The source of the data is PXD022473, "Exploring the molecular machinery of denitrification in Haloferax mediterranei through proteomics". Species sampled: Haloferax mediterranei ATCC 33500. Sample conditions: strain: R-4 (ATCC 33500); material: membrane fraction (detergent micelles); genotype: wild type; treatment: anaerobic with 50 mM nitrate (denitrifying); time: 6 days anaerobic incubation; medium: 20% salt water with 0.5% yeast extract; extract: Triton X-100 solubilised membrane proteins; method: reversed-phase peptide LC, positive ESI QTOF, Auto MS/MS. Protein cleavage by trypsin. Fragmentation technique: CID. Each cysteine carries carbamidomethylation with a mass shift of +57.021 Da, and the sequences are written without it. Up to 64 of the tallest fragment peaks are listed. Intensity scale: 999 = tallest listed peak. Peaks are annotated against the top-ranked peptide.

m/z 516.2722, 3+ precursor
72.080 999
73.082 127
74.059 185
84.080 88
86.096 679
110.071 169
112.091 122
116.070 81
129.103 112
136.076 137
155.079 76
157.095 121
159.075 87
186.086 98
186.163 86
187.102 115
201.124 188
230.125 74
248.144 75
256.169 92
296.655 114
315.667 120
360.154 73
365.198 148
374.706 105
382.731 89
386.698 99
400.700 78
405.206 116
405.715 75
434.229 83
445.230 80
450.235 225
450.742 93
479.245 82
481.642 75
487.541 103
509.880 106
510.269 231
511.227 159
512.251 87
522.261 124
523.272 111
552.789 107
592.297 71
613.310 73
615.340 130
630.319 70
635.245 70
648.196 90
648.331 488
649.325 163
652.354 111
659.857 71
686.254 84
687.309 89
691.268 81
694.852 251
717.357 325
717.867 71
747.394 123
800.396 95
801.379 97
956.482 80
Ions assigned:
ion	m/z
y3 +TER	405.206
y6 +GSV	648.331
y7 +V	747.394
b2 +TG	159.075
b6	687.309
b7 +L	800.396
b7²⁺	400.700
b8²⁺ +V	450.235
b9 +G	956.482
b10²⁺ +S	522.261
y6-H2O	630.319
y6-H2O²⁺	315.667
y7-H2O²⁺	365.198
b12-H2O²⁺	613.310
a1	74.059
precursor-H2O³⁺	510.269
internal VT	201.124
imm V	72.080
imm L/I	86.096
imm H	110.071
imm Y	136.076
What it could be:
- TGLDHYLVGSVTER (confidence 99%)
Modifications: none; Elemental formula: C67H107N19O23; Monoisotopic mass: 1545.7787 Da; Cleavages seen: 7 of 13; Organism: Haloferax mediterranei; Observed mass: 1545.795 Da; Order not shown by the fragments: T1-G2, L3-Y6, T12-R14